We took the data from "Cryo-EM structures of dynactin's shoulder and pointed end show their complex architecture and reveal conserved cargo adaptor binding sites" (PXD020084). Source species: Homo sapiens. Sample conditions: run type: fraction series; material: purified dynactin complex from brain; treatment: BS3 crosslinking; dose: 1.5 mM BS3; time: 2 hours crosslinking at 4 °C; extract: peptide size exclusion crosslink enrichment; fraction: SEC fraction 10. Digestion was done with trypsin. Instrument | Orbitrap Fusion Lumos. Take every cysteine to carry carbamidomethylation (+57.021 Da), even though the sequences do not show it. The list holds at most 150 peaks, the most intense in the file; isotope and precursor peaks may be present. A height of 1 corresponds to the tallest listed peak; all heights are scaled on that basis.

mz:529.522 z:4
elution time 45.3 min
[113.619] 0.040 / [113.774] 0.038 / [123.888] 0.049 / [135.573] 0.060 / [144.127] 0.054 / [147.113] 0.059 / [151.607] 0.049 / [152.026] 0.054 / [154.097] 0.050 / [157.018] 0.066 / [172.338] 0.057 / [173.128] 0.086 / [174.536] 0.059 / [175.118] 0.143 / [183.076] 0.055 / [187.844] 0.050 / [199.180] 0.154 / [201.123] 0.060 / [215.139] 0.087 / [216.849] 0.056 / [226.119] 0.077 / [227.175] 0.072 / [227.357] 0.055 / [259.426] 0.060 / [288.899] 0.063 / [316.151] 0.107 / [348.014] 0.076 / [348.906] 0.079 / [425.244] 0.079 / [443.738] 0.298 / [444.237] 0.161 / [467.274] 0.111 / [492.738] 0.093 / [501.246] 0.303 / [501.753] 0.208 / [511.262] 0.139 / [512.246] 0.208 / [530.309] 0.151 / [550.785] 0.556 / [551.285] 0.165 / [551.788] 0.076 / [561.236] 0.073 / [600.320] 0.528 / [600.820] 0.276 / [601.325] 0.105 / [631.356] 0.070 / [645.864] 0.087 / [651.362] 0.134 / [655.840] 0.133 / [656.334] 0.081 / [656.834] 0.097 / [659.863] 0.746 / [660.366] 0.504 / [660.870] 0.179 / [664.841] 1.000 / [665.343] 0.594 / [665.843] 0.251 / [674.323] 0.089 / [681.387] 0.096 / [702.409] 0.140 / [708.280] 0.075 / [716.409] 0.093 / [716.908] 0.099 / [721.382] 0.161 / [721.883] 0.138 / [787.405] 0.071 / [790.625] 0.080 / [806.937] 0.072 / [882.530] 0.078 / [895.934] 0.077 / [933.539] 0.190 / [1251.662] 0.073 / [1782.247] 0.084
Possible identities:
1. MDGSLGLIEVVDVSTMHRR [90%]
Share of listed intensity explained: 53%; Cleavages seen: 8 of 18; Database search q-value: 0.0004; Order taken from the database: M1-G6, V13-R18
Peak annotations:
internal SL-CO 173.128
y1 175.118
internal LI-CO 199.180
internal SL 201.123
internal LI 227.175
y7²⁺ 443.738
y7²⁺ isotope 444.237
y8-NH3²⁺ 492.738
y8²⁺ 501.246
y9²⁺ 550.785
y9²⁺ isotope 551.285
y9²⁺ 2nd isotope 551.788
b6 561.236
y10²⁺ 600.320
y10²⁺ isotope 600.820
y10²⁺ 2nd isotope 601.325
y11-H2O²⁺ 655.840
y11-NH3²⁺ 656.334
y11-NH3²⁺ isotope 656.834
y11²⁺ 664.841
y11²⁺ isotope 665.343
y11²⁺ 2nd isotope 665.843
b7 674.323
y12²⁺ 721.382
y12²⁺ isotope 721.883
b8 787.405